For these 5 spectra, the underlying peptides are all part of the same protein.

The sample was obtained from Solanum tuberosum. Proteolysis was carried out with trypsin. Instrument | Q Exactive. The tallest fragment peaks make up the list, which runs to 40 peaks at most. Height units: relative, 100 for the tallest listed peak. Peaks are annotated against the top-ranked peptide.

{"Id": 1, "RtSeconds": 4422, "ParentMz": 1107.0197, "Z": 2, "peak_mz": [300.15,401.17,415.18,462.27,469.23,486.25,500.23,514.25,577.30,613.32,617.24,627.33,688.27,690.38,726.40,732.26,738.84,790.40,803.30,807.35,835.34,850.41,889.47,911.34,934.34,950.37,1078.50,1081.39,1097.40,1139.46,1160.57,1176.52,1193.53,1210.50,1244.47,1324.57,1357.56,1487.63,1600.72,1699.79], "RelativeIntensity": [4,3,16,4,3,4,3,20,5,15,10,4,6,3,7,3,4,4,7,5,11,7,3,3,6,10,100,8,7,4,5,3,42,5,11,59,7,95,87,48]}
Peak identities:
462.27	y4
577.30	y5 +D
690.38	y6 +L
850.41	y7 +C[Carbamidomethyl]
1078.50	y9 +PM
1193.53	y10 +D
1324.57	y11 +M
1487.63	y12 +Y
1600.72	y13 +L
1699.79	y14 +V
300.15	b3 +DAL
415.18	b4 +D
514.25	b5 +V
613.32	b6 +V
726.40	b7 +L
889.47	b8 +Y
486.25	a5
617.24	int PMC[Carbamidomethyl]LD
688.27	int PMC[Carbamidomethyl]LDA
Top candidate: DALDVVLYMDPMC[Carbamidomethyl]LDAFPK, 99%

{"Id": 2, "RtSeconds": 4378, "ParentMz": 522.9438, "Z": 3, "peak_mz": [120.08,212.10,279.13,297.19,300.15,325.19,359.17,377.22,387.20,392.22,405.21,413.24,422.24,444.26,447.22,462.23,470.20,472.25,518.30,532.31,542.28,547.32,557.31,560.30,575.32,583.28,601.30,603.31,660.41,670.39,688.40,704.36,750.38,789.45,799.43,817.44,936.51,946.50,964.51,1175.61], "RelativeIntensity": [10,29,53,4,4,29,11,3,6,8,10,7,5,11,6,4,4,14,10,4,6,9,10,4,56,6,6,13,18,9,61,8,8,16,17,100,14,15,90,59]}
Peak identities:
279.13	y2 +PY
392.22	y3 +L
603.31	y5 +PN
750.38	y6 +F
405.21	b3 +KFE
518.30	b4 +L
575.32	b5 +G
688.40	b6 +L
817.44	b7 +E
964.51	b8 +F
1175.61	b10 +PN
387.20	b3-H2O
557.31	b5-H2O
670.39	b6-H2O
799.43	b7-H2O
946.50	b8-H2O
377.22	a3
547.32	a5
660.41	a6
789.45	a7
936.51	a8
212.10	int PN
300.15	int ELG
325.19	int PNL
359.17	int FPN
413.24	int ELGL
422.24	int PNLP
447.22	int FELG
472.25	int FPNL
120.08	imm(F)
Top candidate: KFELGLEFPNLPY, 99%

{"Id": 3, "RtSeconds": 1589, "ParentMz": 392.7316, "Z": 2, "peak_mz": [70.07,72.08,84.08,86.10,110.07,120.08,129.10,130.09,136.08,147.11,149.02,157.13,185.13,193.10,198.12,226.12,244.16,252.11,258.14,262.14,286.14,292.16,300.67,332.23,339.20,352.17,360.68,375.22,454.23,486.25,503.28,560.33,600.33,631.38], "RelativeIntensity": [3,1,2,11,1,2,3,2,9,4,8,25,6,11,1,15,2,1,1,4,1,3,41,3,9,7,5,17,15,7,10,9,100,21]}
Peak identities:
147.11	y1 +K
262.14	y2 +D
375.22	y3 +I
503.28	y4 +Q
600.33	y5 +P
300.67	y5^2+
185.13	b2 +AI
129.10	y1-H2O
130.09	y1-NH3
486.25	y4-NH3
292.16	y5-NH3^2+
157.13	a2
198.12	int PQ-CO
226.12	int PQ
339.20	int IPQ
454.23	int PQID
70.07	imm(P)
84.08	imm(K-NH3)
86.10	imm(L/I)
Top candidate: AIPQIDK, 99%

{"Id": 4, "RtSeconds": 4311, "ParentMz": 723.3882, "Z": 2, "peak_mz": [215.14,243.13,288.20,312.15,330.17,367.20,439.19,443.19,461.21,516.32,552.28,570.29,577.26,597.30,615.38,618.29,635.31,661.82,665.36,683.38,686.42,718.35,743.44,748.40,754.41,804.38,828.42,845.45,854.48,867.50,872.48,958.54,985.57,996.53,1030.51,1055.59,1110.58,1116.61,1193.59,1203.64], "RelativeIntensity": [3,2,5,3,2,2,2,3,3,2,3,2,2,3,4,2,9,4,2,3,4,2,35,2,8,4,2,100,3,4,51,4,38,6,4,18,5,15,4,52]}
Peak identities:
288.20	y2 +IR
516.32	y4 +LD
615.38	y5 +V
686.42	y6 +A
743.44	y7 +G
872.48	y8 +E
985.57	y9 +L
1116.61	y10 +M
1203.64	y11 +S
243.13	b2 +EI
330.17	b3 +S
461.21	b4 +M
854.48	y8-H2O
312.15	b3-H2O
443.19	b4-H2O
215.14	a2
Top candidate: EISMLEGAVLDIR, 99%

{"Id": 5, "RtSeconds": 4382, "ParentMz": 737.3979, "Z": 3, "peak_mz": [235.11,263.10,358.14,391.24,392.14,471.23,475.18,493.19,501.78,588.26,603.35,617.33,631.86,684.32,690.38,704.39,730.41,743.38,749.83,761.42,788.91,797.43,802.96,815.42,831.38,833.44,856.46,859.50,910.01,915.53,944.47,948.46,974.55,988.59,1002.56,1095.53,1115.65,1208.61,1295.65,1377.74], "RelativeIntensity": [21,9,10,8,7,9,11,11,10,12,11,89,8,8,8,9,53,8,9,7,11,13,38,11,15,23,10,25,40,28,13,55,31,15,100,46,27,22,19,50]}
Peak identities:
391.24	y3 +MLK
617.33	y5 +PE
730.41	y6 +L
915.53	y7 +K[Carbamidomethyl]
1002.56	y8 +S
1115.65	y9 +L
631.86	y10^2+ +F
1377.74	y11 +D
802.96	y13^2+ +KV
859.50	y14^2+ +L
974.55	y16^2+ +ET
263.10	b2 +DF
392.14	b3 +E
493.19	b4 +T
833.44	b7 +LKV
948.46	b8 +D
1095.53	b9 +F
1208.61	b10 +L
1295.65	b11 +S
797.43	b13^2+ +K[Carbamidomethyl]L
475.18	b4-H2O
588.26	b5-H2O
788.91	b13-NH3^2+
235.11	a2
358.14	int PEM
471.23	int LPEM
Top candidate: DFETLKVDFLSK[Carbamidomethyl]LPEMLK, 90%

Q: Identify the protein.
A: Glutathione S-transferase class-mu 26 kDa isozyme (P08515, Schistosoma japonicum).

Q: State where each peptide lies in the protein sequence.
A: KFELGLEFPNLPY (45-57), EISMLEGAVLDIR (91-103), DFETLKVDFLSKLPEMLK (114-131), DALDVVLYMDPMCLDAFPK (157-175), AIPQIDK (185-191).

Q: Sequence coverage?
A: Sequence coverage: 70/218 residues, 32%.